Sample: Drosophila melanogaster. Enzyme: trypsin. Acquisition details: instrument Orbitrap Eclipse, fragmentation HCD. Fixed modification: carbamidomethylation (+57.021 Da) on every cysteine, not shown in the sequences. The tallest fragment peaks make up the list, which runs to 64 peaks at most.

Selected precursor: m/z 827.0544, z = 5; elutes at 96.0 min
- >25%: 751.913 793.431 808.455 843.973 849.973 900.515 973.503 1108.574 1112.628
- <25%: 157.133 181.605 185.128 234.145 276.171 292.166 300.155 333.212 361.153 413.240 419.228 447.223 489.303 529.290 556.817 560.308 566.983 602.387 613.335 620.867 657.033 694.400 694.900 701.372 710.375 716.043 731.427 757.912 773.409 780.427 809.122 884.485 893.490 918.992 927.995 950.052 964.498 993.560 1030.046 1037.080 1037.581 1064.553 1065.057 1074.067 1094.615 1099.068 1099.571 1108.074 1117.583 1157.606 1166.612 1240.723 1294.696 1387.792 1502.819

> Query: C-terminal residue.
Lysine (K).

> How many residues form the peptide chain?
Its length is 38 residues.

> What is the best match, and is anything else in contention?
YKPNLSEEKAIQLAISCLSSVLAIDFKPNGIEIGVVSK (prob. 99%)

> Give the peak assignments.
157.133 → internal-AI-CO
185.128 → internal-AI
234.145 → y2
276.171 → internal-FK
292.166 → b2
300.155 → internal-AID
333.212 → y3
361.153 → internal-ISC
413.240 → internal-LAID
447.223 → internal-AIDF
489.303 → y5
529.290 → b14+++
556.817 → y11++
566.983 → b15+++
602.387 → y6
620.867 → y12++
694.400 → y13++
694.900 → y13++ 13C
701.372 → b12++
716.043 → b19+++
731.427 → y7
751.913 → y14++
757.912 → b13++
793.431 → b14++
808.455 → y15++
843.973 → y16++
849.973 → b15++
884.485 → b16-H2O++
893.490 → b16++
900.515 → y17++
950.052 → y18++
973.503 → b17++
993.560 → y19++
1030.046 → b18++
1037.080 → y20++
1037.581 → y20++ 13C
1064.553 → b19-H2O++
1065.057 → b19-NH3++
1094.615 → y11-H2O
1108.074 → b20-H2O++
1108.574 → b20-NH3++
1112.628 → y11
1157.606 → b21-H2O++
1166.612 → b21++
1240.723 → y12
1387.792 → y13
1502.819 → y14

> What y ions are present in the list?
y2, y3, y5, y6, y7, y11, y12, y13, y14, y15, y16, y17, y18, y19 and y20.